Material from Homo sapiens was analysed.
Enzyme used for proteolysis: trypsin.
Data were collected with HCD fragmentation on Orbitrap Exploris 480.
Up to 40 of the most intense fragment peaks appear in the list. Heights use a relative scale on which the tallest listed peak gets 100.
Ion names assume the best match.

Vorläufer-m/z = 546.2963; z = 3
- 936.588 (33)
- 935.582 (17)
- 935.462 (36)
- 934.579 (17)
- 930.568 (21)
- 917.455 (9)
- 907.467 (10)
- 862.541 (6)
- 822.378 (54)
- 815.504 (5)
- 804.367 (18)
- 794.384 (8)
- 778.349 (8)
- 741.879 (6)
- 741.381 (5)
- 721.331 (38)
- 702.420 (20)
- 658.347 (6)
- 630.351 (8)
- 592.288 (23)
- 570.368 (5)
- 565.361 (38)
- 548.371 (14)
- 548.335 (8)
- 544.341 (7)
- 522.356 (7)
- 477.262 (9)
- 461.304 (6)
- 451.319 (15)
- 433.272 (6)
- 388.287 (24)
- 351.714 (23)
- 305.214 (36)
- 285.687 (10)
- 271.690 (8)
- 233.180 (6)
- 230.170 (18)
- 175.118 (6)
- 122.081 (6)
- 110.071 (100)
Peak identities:
y2 +K(+304.21)N: 565.361
y3 +H: 702.420
y3++: 351.714
y4 +L: 815.504
b2 +(+304.21)-GD: 477.262
b3 +D: 592.288
b4 +E: 721.331
b5 +T: 822.378
b6 +L: 935.462
y2-NH3: 548.335
b5-H2O: 804.367
b6-H2O: 917.455
a5: 794.384
a6: 907.467
internal-HK(+304.21): 570.368
imm. H: 110.071
intact tag: 305.214
Proposed sequence: (+304.21)-GDDETLHK(+304.21)N (confidence 99%)
Modified residues: a TMTpro tag on the N-terminus and a TMTpro tag on K8
Calculated monoisotopic mass: 1635.8713 Da
Explained intensity: 63%
Backbone bonds with an ion: 6 of 8
Species: Homo sapiens
Observed mass: 1635.867 Da
Order not shown by the fragments: G1-D2, K8-N9